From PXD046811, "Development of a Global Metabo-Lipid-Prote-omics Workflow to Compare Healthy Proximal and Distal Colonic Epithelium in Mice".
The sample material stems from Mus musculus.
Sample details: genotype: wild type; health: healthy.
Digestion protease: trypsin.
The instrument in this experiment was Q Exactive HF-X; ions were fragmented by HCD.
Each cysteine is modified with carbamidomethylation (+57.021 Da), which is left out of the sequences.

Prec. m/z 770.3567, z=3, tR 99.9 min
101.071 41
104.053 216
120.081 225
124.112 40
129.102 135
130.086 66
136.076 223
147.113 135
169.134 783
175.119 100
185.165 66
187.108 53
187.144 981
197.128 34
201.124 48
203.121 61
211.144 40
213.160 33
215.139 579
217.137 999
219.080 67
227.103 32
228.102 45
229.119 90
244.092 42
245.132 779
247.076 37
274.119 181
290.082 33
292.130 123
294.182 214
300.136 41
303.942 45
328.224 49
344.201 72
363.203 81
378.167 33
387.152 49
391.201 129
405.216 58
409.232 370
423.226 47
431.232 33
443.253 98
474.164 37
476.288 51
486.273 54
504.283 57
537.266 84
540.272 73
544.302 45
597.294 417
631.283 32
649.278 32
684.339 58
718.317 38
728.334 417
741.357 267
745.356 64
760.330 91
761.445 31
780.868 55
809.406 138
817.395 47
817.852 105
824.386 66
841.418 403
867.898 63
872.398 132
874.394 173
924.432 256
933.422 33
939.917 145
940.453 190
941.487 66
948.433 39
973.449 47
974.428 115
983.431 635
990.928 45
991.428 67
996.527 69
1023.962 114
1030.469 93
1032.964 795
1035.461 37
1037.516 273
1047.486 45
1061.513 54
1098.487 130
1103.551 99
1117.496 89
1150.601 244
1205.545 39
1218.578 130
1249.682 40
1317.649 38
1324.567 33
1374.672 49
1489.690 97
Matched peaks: 147.113 y1 +K | 294.182 y2 +F | 423.226 y3 +E | 537.266 y4 +N | 684.339 y5 +F | 741.357 y6 +G | 872.398 y7 +M | 973.449 y8 +T | 1030.469 y9 +G | 1117.496 y10 +S | 817.852 y14^2+ | 874.394 y15^2+ +L | 939.917 y16^2+ +M | 983.431 y17^2+ +S | 1032.964 y18^2+ +V | 1098.487 y19^2+ +M | 245.132 b2 +LM | 344.201 b3 +V | 431.232 b4 +S | 1061.513 b9 | 129.102 y1-H2O | 130.086 y1-NH3 | 405.216 y3-H2O | 974.428 y17-H2O^2+ | 1023.962 y18-H2O^2+ | 217.137 a2 | 187.108 internal VS | 201.124 internal LD-CO | 219.080 internal SM | 229.119 internal LD | 244.092 internal NE | 247.076 internal DM | 104.053 imm. M | 120.081 imm. F
Best candidate: LMVSMLDRDMSGTMGFNEFK
Estimated confidence: almost certain
Could also be: none found
Modifications: none
Precursor mass error: +5.3 ppm
Explained intensity: 43%
Bond coverage: 17 of 19
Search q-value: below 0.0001
Protein match: Sorcin (Sri, Q6P069)
Protein positions: 77-96
Organism: Mus musculus
Measured neutral mass: 2308.048 Da
Stretches of unproven order: D7-D9
Likely co-fragmented peptide: GSFVLLDGETFEVK/2 at m/z 770.89, with 292.130 b3 | 391.201 b4 | 504.283 b5 | 809.406 y7 | 924.432 y8 | 1037.516 y9 | 1150.601 y10